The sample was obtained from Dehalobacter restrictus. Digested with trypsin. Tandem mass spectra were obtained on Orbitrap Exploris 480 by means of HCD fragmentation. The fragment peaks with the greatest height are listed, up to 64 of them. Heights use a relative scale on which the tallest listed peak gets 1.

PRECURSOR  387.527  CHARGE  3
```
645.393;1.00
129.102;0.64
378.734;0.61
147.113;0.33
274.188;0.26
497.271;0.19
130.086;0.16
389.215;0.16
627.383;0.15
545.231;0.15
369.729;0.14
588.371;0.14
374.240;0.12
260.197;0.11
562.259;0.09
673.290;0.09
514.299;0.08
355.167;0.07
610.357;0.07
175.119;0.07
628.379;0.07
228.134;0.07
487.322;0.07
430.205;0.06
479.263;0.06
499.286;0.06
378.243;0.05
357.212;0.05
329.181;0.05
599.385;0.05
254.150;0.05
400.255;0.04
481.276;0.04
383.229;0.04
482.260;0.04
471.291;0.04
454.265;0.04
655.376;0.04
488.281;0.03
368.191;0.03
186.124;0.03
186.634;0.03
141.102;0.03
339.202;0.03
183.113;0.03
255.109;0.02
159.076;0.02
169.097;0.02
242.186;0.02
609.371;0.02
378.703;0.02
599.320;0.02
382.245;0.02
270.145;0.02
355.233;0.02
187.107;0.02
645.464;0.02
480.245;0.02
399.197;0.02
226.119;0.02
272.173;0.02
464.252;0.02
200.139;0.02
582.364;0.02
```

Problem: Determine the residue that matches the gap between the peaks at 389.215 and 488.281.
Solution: The step is 99.066; valine (V) has residue mass 99.068 and matches it.

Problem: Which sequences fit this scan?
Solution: DRTGDQVDVR (firm)

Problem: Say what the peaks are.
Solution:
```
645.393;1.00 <?>
129.102;0.64 <?>
378.734;0.61 <?>
147.113;0.33 <?>
274.188;0.26 <y2>
497.271;0.19 <?>
130.086;0.16 <?>
389.215;0.16 <y3>
627.383;0.15 <?>
545.231;0.15 <b5>
369.729;0.14 <?>
588.371;0.14 <?>
374.240;0.12 <?>
260.197;0.11 <?>
562.259;0.09 <?>
673.290;0.09 <b6>
514.299;0.08 <?>
355.167;0.07 <?>
610.357;0.07 <?>
175.119;0.07 <y1>
628.379;0.07 <?>
228.134;0.07 <?>
487.322;0.07 <?>
430.205;0.06 <b4>
479.263;0.06 <?>
499.286;0.06 <?>
378.243;0.05 <?>
357.212;0.05 <?>
329.181;0.05 <?>
599.385;0.05 <?>
254.150;0.05 <?>
400.255;0.04 <?>
481.276;0.04 <?>
383.229;0.04 <?>
482.260;0.04 <?>
471.291;0.04 <?>
454.265;0.04 <?>
655.376;0.04 <?>
488.281;0.03 <y4>
368.191;0.03 <?>
186.124;0.03 <?>
186.634;0.03 <?>
141.102;0.03 <?>
339.202;0.03 <?>
183.113;0.03 <?>
255.109;0.02 <b2-NH3>
159.076;0.02 <?>
169.097;0.02 <?>
242.186;0.02 <?>
609.371;0.02 <?>
378.703;0.02 <?>
599.320;0.02 <y5-NH3>
382.245;0.02 <?>
270.145;0.02 <?>
355.233;0.02 <?>
187.107;0.02 <?>
645.464;0.02 <?>
480.245;0.02 <?>
399.197;0.02 <?>
226.119;0.02 <?>
272.173;0.02 <?>
464.252;0.02 <?>
200.139;0.02 <?>
582.364;0.02 <?>
```
Likely interfering peptide: KGTINLK [z=2] - y1 147.113, b2 186.124, y2 260.197, y3 374.240, b4 400.255, y4 487.322, b5 514.299, y5 588.371, b6 627.383, y6 645.393